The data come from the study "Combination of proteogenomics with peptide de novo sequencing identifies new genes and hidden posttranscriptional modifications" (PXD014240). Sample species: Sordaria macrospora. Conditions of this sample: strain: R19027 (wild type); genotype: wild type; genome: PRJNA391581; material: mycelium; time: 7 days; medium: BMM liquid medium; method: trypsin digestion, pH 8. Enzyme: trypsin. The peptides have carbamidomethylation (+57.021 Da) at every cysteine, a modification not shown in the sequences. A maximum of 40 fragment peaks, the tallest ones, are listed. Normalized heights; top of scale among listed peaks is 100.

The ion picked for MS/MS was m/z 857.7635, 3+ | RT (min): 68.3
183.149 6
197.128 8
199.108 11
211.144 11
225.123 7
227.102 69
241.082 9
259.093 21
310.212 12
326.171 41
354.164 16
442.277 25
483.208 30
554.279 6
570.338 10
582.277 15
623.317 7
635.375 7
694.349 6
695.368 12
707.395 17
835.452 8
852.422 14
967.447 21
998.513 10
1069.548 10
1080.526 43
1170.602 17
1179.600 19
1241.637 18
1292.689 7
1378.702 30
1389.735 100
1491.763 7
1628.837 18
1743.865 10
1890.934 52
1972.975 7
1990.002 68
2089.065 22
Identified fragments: 183.149 [int PL-CO]; 197.128 [a2]; 211.144 [int PL]; 225.123 [b2]; 241.082 [int EE-H2O]; 259.093 [int EE]; 326.171 [a3]; 354.164 [b3]; 442.277 [y4]; 483.208 [b4]; 554.279 [a5]; 570.338 [y5]; 582.277 [b5]; 707.395 [y6]; 835.452 [y7]; 998.513 [y8]; 1069.548 [y9]; 1170.602 [y10]; 1241.637 [y11]; 1378.702 [y12]; 1628.837 [y14]; 1743.865 [y15]; 1890.934 [y16]; 1972.975 [y17-NH3]; 1990.002 [y17]; 2089.065 [y18]
Suggested sequence: [-17.0265]-QLEEVVFDHLHATAYQHQPLGR [0.99]
Mods: cyclisation to pyroglutamate on the N-terminus | Calculated monoisotopic mass: 2570.2666 Da | Mass error: +0.8 ppm | Matched intensity: 60% | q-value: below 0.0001 | Taxon: Sordaria macrospora | Observed mass: 2570.269 Da